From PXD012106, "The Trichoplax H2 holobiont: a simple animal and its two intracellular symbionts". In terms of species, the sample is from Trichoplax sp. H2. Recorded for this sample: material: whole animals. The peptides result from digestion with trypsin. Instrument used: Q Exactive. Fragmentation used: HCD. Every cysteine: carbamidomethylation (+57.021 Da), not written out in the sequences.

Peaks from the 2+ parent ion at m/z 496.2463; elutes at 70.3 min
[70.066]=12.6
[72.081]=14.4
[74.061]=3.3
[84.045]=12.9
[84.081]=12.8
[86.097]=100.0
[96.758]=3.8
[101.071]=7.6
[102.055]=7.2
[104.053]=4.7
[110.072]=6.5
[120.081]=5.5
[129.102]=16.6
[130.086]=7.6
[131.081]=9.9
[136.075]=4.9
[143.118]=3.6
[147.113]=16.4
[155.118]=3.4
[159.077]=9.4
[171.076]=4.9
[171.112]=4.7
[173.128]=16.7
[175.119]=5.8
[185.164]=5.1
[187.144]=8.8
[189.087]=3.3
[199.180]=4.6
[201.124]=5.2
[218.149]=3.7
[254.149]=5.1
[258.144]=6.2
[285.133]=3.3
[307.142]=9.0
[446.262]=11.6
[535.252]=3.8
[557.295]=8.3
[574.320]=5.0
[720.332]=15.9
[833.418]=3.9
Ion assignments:
imm Q-NH3: 84.05
imm K-NH3: 84.08
imm L/I: 86.10
imm Q: 101.07
y(1)-H2O+: 129.10
y(1)-NH3+: 130.09
a(2)+: 131.08
int(LG-CO): 143.12
y(1)+: 147.11
b(2)+: 159.08
int(LG): 171.11
int(SL-CO): 173.13
int(SL): 201.12
b(3)-H2O+: 254.15
int(SLG): 258.14
y(2)+: 307.14
y(4)+: 535.25
y(6)+: 720.33
y(7)+: 833.42
Top hit: ASLGQDLCK (confidence 99%)
Calculated monoisotopic mass: 990.4804 Da
Bonds covered: 5 of 8
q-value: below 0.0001
Order taken from the database: A1-S2, G4-Q5, D6-L7